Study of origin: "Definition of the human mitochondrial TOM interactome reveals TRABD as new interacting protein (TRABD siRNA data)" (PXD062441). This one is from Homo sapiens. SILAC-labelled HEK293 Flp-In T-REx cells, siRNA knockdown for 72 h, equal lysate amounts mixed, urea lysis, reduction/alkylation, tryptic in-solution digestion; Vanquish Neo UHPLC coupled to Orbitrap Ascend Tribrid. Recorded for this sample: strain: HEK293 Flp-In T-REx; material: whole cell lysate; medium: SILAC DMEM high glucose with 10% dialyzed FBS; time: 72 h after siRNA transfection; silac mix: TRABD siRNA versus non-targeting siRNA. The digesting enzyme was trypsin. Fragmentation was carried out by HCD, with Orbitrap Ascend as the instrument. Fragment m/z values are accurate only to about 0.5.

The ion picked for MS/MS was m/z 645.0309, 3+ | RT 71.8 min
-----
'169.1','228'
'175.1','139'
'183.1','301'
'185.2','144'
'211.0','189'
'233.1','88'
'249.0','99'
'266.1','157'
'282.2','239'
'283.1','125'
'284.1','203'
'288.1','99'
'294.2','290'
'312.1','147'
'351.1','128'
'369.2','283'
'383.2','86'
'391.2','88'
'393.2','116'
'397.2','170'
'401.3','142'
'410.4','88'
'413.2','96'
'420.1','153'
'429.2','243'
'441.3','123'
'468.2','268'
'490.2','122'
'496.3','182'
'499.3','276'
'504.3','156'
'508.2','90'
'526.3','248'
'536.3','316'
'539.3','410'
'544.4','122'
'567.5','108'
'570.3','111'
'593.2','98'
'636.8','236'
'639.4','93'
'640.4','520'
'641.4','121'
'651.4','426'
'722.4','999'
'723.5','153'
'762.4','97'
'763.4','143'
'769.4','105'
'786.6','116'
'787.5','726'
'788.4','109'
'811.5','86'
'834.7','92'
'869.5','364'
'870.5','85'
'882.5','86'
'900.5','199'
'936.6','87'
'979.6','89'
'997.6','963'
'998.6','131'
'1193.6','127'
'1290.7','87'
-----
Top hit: VDPALFPPVPLFTAVPSR(+10)
Confidence: 0.99
Not ruled out: none in contention
Modifications: a heavy SILAC label on R18 | Molecular formula: C87[13C]6H143N17[15N]4O23 | Calculated mass: 1932.0748 Da | Matched intensity: 52% | Bonds covered: 13 of 17 | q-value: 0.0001 | Protein: Mannosyl-oligosaccharide glucosidase (MOGS, Q13724) | Location: 424-441 | Taxon: Homo sapiens | Neutral mass: 1932.071 Da | Stretches of unproven order: V1-P3, P8-V9, P16-S17
Ions assigned: 185.2 (y1); 294.2 (b3-H2O); 312.1 (b3); 369.2 (y3); 383.2 (b4); 468.2 (y4); 496.3 (b5); 499.3 (y9++); 539.3 (y5); 640.4 (y6); 641.4 (y6 isotope); 722.4 (b7-H2O); 723.5 (b7-H2O isotope); 769.4 (y7-H2O); 787.5 (y7); 788.4 (y7 isotope); 811.5 (y15++); 882.5 (y8-H2O); 900.5 (y8); 936.6 (b9); 979.6 (y9-H2O); 997.6 (y9); 998.6 (y9 isotope); 1193.6 (y11); 1290.7 (y12)